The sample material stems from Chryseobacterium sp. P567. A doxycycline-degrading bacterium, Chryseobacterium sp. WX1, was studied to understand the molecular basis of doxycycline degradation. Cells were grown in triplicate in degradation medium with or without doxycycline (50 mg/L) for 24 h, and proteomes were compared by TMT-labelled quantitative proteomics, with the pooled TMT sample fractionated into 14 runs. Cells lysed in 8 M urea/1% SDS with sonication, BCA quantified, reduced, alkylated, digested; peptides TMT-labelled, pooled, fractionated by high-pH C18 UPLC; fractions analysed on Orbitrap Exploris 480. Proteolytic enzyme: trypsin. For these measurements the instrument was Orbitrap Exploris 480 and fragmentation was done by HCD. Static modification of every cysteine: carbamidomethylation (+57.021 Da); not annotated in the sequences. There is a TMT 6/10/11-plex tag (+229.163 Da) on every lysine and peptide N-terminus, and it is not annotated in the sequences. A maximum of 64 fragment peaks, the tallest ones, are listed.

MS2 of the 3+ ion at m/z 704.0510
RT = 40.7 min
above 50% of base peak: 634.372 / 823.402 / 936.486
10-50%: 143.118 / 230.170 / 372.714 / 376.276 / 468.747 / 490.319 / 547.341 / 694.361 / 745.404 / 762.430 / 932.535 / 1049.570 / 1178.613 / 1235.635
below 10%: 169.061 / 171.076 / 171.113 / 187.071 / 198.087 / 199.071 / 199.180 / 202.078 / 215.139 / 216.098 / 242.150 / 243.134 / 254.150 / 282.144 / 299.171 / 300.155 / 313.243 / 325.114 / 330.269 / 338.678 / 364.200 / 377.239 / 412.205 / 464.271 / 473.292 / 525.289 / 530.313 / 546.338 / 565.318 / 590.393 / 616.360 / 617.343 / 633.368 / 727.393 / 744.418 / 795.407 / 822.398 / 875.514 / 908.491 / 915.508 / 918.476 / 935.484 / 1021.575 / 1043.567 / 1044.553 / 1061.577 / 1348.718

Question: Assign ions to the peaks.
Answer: internal GI-CO = 143.12 | internal EG-H2O = 169.06 | internal GI = 171.11 | internal EG = 187.07 | internal QS-H2O = 198.09 | internal EL-CO = 215.14 | internal QS = 216.10 | tag ion = 230.17 | internal IQ = 242.15 | internal EL = 243.13 | internal IEG-H2O = 282.14 | internal GIQ = 299.17 | internal IEG = 300.16 | y5-H2O^2 = 372.71 | y1 = 376.28 | b1 = 377.24 | b2 = 464.27 | y2-NH3 = 473.29 | y2 = 490.32 | y3-NH3 = 530.31 | y3 = 547.34 | b3 = 565.32 | y4-H2O = 616.36 | y4-NH3 = 617.34 | y4 = 634.37 | b4 = 694.36 | y5-H2O = 744.42 | y5-NH3 = 745.40 | y5 = 762.43 | a5 = 795.41 | b5 = 823.40 | y6 = 875.51 | a6 = 908.49 | y7-NH3 = 915.51 | b6-H2O = 918.48 | y7 = 932.54 | b6 = 936.49 | a7 = 1021.58 | y8-H2O = 1043.57 | y8-NH3 = 1044.55 | b7 = 1049.57 | y8 = 1061.58 | b8 = 1178.61 | b9 = 1235.64 | b10 = 1348.72

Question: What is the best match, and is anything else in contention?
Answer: {"FSTEELIEGIQSGNK": 0.99}

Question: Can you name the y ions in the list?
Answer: y1, y2, y3, y4, y5, y6, y7 and y8.

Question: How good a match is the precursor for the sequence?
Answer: Taking 704.0526 as the calculated m/z, the error equals -2.3 ppm.

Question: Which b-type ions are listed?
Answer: b1, b2, b3, b4, b5, b6, b7, b8, b9 and b10.